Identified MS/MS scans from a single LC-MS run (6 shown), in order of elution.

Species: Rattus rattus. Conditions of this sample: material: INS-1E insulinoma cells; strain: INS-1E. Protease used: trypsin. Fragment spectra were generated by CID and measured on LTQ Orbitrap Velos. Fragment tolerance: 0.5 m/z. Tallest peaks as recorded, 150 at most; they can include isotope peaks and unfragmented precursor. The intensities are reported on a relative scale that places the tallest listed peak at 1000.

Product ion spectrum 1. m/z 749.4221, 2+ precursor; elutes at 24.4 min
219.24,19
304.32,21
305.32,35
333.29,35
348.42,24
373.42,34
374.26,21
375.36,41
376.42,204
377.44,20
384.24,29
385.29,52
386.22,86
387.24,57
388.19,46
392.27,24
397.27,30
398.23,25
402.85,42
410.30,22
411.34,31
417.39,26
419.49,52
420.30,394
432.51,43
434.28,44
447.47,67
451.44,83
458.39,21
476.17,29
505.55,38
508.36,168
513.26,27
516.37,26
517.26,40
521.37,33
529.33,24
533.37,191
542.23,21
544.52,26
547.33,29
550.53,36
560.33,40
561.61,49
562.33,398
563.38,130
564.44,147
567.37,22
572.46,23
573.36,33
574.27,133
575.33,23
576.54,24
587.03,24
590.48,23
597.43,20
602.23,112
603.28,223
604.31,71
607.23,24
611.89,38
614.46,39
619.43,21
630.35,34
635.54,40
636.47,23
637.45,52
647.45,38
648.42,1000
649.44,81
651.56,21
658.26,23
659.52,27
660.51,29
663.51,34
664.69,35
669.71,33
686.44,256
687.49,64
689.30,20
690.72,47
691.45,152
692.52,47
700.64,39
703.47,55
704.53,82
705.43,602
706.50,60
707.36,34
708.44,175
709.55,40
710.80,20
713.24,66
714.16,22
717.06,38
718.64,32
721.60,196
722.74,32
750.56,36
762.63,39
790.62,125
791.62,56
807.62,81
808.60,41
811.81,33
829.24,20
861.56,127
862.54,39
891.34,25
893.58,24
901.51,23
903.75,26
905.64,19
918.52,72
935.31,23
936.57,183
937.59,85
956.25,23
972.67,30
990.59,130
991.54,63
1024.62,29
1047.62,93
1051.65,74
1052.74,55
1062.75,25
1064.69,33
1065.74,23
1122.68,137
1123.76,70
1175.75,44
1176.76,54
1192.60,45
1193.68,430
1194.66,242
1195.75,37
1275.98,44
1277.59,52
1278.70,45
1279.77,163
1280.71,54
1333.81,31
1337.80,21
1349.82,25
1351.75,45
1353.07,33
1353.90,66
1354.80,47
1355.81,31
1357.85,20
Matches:
- [+304.2054]-AADEVAEGK[+304.2054]	99%
Molecular formula: C50[13C]14H108N16[15N]2O22
Bond coverage: 8 of 8
Neutral mass: 1496.830 Da
Fragment annotation:
a1+ 348.42
b1+ 376.42
b1+ isotope 377.44
b2+ 447.47
y1+ 451.44
y2+ 508.36
b3+ 562.33
b3+ isotope 563.38
y3-H2O+ 619.43
y3+ 637.45
b4+ 691.45
b4+ isotope 692.52
y4+ 708.44
y4+ isotope 709.55
b5+ or y5-NH3+ 790.62
y5+ 807.62
y5+ isotope 808.60
b6+ 861.56
b6+ isotope 862.54
y6+ 936.57
y6+ isotope 937.59
b7-H2O+ 972.67
b7+ 990.59
b7+ isotope 991.54
b8+ 1047.62
y7+ 1051.65
y7+ isotope 1052.74
y8+ 1122.68
y8+ isotope 1123.76

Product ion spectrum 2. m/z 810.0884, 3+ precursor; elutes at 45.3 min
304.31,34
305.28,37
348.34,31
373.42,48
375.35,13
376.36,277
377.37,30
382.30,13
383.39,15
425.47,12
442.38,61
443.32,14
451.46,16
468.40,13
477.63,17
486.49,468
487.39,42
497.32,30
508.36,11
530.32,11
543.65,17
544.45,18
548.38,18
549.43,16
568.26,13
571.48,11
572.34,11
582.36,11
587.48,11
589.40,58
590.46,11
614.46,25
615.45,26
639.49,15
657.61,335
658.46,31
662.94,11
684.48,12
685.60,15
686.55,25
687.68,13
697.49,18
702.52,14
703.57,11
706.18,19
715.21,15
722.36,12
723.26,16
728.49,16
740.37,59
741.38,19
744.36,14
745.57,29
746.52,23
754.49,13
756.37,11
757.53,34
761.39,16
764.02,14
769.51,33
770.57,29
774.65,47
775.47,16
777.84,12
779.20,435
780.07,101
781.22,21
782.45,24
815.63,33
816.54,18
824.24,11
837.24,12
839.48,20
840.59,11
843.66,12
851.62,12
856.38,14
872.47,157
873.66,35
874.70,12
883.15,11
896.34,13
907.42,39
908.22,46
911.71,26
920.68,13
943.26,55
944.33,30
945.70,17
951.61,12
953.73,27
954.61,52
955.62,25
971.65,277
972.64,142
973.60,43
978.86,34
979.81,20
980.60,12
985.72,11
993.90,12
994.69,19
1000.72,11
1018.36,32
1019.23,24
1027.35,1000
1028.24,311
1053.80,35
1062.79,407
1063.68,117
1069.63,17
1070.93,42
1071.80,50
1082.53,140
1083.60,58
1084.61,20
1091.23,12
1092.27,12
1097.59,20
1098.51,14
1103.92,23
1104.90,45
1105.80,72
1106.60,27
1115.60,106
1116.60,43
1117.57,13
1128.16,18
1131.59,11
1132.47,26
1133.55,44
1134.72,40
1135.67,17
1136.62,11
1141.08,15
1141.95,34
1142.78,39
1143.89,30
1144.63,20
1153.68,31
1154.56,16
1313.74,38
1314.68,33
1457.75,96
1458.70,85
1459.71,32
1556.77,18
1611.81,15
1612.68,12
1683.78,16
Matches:
- [+304.2054]-APAAAADAGDVQDPERFPGLR	99%
Molecular formula: C98[13C]7H166N31[15N]O34
Bond coverage: 10 of 20
Neutral mass: 2427.243 Da
Fragment annotation:
a1+ 348.34
y6++ 373.42
b1+ 376.36
b1+ isotope 377.37
y4+ 442.38
y4+ isotope 443.32
y8++ 486.49
y5+ 589.40
y5+ isotope 590.46
b4+ 615.45
y11++ 657.61
b5+ 686.55
b5+ isotope 687.68
y6+ 745.57
b6+ 757.53
y14++ 779.20
b7+ 872.47
b7+ isotope 873.66
y17++ 907.42
y8-NH3+ 954.61
y8-NH3+ isotope 955.62
y8+ 971.65
y8+ isotope 972.64
y20++ 1027.35
b10-H2O+ 1097.59
b10-H2O+ isotope 1098.51
b10+ 1115.60
b10+ isotope 1116.60
y11+ 1313.74
y11+ isotope 1314.68
b13+ 1457.75
b13+ isotope 1458.70

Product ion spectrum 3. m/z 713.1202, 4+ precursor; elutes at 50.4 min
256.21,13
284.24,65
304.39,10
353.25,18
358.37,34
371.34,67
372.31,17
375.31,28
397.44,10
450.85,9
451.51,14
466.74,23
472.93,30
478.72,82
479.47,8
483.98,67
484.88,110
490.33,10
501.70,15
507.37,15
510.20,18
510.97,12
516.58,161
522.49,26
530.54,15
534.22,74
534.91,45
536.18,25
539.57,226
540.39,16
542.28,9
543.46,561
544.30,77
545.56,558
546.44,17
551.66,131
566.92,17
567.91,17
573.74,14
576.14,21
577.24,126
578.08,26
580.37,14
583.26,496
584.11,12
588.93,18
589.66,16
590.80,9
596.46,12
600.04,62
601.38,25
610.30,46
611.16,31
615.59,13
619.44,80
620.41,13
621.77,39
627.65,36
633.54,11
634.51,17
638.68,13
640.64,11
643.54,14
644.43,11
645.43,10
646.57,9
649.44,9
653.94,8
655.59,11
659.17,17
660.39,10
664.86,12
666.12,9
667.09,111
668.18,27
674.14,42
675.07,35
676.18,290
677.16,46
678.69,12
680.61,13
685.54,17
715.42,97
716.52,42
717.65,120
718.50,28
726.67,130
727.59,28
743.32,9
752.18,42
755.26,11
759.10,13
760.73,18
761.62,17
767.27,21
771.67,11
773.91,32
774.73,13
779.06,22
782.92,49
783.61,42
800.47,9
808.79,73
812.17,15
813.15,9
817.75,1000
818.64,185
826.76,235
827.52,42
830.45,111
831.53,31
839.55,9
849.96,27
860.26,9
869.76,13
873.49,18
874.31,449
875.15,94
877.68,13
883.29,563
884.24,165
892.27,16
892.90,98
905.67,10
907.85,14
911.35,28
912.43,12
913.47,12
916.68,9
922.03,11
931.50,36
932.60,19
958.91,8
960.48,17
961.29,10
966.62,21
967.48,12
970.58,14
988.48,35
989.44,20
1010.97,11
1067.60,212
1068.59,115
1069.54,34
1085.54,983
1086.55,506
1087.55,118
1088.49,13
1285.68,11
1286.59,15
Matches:
- [+304.2054]-RYDVGAPSSITISLPGTDPQDAER	99%
Molecular formula: C115[13C]7H197N34[15N]O43
Bond coverage: 11 of 23
Neutral mass: 2848.452 Da
Fragment annotation:
y3+ 375.31
y10++ 543.46
b9++ 619.44
b10-H2O++ 667.09
b10++ 676.18
y6+ 715.42
y6+ isotope 716.52
b11++ 726.67
b12++ 782.92
b13++ 826.76
y7+ 830.45
y7+ isotope 831.53
b14++ 883.29
b6+ 966.62
b6+ isotope 967.48
y9+ 988.48
y9+ isotope 989.44
y10+ 1085.54
y10+ isotope 1086.55

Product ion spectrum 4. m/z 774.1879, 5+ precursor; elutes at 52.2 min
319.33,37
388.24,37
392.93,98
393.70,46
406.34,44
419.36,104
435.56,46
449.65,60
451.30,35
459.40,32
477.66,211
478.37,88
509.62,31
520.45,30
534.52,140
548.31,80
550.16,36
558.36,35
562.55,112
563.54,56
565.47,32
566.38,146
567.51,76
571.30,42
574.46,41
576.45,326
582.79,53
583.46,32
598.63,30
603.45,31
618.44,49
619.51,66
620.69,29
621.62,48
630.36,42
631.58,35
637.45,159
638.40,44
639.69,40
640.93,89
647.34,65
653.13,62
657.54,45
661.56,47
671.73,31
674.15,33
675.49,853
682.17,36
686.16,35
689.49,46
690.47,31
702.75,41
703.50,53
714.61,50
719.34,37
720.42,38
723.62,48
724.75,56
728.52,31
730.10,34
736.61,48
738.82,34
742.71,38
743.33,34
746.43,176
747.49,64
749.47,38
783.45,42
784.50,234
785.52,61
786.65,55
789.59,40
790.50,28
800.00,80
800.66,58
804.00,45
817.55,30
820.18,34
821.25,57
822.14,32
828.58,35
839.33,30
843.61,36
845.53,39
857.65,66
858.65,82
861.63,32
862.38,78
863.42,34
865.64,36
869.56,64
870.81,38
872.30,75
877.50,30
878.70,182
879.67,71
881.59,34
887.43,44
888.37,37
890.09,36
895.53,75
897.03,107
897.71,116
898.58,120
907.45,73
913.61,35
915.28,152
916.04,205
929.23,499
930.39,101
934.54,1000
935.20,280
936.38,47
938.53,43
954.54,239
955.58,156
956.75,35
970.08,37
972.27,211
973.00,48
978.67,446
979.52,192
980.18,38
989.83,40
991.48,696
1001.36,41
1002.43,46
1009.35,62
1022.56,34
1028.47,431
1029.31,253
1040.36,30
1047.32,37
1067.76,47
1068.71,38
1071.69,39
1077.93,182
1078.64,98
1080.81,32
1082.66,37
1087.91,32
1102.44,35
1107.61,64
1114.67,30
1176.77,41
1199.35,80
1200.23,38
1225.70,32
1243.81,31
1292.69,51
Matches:
- [+304.2054]-NFAM[+15.9949]IGLGC[+57.0215]GEGGEVVVTDM[+15.9949]DTIEK[+304.2054]SNLNR	99%
Molecular formula: C148[13C]14H268N44[15N]2O56S3
Bond coverage: 13 of 29
Neutral mass: 3865.903 Da
Fragment annotation:
b4++ 392.93
b1+ 419.36
b7++ 534.52
b2+ 566.38
y5+ 603.45
b3+ 637.45
b3+ isotope 638.40
b4+ 784.50
b4+ isotope 785.52
y12++ 878.70
y22+++ 915.28
y13++ 929.23
y23+++ 934.54
b6+ 954.54
b6+ isotope 955.58
y24+++ 972.27
y14++ 978.67
y15++ 1028.47
y16++ or y27+++ 1077.93
y19++ 1199.35

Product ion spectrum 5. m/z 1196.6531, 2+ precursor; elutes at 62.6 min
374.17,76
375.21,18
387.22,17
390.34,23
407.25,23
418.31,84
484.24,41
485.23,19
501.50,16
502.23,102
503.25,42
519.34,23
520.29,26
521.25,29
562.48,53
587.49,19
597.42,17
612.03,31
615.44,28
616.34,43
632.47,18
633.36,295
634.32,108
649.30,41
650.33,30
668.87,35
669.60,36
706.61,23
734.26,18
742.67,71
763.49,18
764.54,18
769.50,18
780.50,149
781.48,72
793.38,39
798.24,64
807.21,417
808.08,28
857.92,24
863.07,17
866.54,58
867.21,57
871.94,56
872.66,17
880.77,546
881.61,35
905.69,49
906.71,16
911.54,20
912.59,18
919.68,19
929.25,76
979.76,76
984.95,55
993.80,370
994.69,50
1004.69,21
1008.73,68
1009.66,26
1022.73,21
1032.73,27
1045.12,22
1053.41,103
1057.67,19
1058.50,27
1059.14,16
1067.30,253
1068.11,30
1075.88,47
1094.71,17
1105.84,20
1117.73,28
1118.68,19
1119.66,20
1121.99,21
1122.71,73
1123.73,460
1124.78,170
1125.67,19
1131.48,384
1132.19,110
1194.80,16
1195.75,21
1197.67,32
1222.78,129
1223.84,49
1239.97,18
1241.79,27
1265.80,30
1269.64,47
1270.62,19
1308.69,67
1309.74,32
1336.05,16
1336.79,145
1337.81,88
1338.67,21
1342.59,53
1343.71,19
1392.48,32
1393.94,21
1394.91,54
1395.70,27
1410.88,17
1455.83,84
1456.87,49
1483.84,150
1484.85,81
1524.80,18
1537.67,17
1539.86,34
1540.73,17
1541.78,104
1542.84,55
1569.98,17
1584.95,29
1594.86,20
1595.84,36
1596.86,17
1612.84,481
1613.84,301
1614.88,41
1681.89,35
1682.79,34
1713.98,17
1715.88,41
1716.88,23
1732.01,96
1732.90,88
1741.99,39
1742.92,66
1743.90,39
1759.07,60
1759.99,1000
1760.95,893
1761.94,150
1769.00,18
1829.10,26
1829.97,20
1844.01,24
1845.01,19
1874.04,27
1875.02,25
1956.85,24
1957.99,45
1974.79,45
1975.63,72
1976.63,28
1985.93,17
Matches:
- [+304.2054]-LTGK[+304.2054]DVNFEFPEFQL	99%
Molecular formula: C98[13C]14H170N24[15N]2O31
Bond coverage: 12 of 14
Neutral mass: 2391.292 Da
Fragment annotation:
a1+ 390.34
y3+ 407.25
b1+ 418.31
b2+ 519.34
y5-NH3+ 616.34
y5+ 633.36
y5+ isotope 634.32
y6+ 780.50
y6+ isotope 781.48
b9++ 807.21
b10++ 880.77
b12++ 993.80
b4+ 1008.73
b4+ isotope 1009.66
b13++ 1067.30
b5+ 1123.73
b5+ isotope 1124.78
b14++ 1131.48
b6+ 1222.78
b6+ isotope 1223.84
y10+ 1269.64
y10+ isotope 1270.62
b7+ 1336.79
b7+ isotope 1337.81
a8+ 1455.83
b8+ 1483.84
b8+ isotope 1484.85
a9+ 1584.95
b9-NH3+ 1595.84
b9-NH3+ isotope 1596.86
b9+ 1612.84
b9+ isotope 1613.84
a10+ 1732.01
b10-H2O+ 1741.99
b10-NH3+ 1742.92
b10-NH3+ isotope 1743.90
b10+ 1759.99
b10+ isotope 1760.95
a11+ 1829.10
y13+ 1874.04
y13+ isotope 1875.02
y14-NH3+ 1957.99

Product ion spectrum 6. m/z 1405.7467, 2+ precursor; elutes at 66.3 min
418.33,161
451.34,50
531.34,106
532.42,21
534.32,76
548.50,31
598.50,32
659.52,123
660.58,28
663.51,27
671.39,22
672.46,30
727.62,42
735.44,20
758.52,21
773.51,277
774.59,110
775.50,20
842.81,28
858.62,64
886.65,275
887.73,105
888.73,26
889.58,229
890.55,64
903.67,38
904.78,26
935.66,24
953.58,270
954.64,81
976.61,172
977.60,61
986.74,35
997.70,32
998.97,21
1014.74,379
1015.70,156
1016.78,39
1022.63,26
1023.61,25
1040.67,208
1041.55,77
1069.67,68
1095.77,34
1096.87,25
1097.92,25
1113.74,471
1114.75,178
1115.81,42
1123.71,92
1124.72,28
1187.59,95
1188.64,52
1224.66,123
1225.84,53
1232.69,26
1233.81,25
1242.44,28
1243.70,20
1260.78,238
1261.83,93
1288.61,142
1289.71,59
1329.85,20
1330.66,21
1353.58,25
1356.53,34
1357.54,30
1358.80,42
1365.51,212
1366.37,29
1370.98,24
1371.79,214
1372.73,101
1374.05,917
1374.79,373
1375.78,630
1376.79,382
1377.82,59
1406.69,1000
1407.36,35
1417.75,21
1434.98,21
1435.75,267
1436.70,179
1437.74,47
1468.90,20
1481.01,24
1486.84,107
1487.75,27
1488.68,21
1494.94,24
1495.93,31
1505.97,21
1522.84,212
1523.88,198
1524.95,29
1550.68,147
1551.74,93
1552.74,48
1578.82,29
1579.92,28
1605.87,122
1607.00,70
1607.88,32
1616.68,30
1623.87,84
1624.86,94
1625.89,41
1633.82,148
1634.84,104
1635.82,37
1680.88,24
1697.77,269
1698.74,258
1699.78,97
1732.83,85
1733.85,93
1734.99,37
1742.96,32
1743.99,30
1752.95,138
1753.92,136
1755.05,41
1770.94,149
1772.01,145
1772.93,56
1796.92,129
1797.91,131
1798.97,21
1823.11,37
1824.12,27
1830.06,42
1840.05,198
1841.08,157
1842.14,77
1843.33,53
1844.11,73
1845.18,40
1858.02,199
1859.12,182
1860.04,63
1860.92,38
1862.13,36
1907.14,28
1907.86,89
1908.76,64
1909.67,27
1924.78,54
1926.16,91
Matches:
- [+304.2054]-ILQNIQVFDFTFSPEEM[+15.9949]K[+304.2054]	99%
Molecular formula: C115[13C]14H200N28[15N]2O37S
Bond coverage: 15 of 17
Neutral mass: 2809.479 Da
Fragment annotation:
b1+ 418.33
y1+ 451.34
b2+ 531.34
b2+ isotope 532.42
y2+ 598.50
b3+ 659.52
b3+ isotope 660.58
b4+ 773.51
b4+ isotope 774.59
a5+ 858.62
b5+ 886.65
b5+ isotope 887.73
y5+ 953.58
y5+ isotope 954.64
a6+ 986.74
b6-NH3+ 997.70
b6+ 1014.74
b6+ isotope 1015.70
y6-H2O+ 1022.63
y6+ 1040.67
y6+ isotope 1041.55
b7-H2O+ 1095.77
b7-H2O+ isotope 1096.87
b7+ 1113.74
b7+ isotope 1114.75
y7+ 1187.59
y7+ isotope 1188.64
b8-NH3+ 1243.70
b8+ 1260.78
b8+ isotope 1261.83
y8+ 1288.61
y8+ isotope 1289.71
b9-NH3+ 1358.80
b9+ 1375.78
b9+ isotope 1376.79
y9-H2O+ 1417.75
y9+ 1435.75
y9+ isotope 1436.70
b10+ 1522.84
b10+ isotope 1523.88
y10+ 1550.68
y10+ isotope 1551.74
b11-H2O+ 1605.87
b11+ 1623.87
b11+ isotope 1624.86
y11-NH3+ 1680.88
y11+ 1697.77
y11+ isotope 1698.74
b12-H2O+ 1752.95
b12-H2O+ isotope 1753.92
b12+ 1770.94
b12+ isotope 1772.01
y12+ 1796.92
y12+ isotope 1797.91
a13+ 1830.06
b13-H2O+ 1840.05
b13-H2O+ isotope 1841.08
b13+ 1858.02
b13+ isotope 1859.12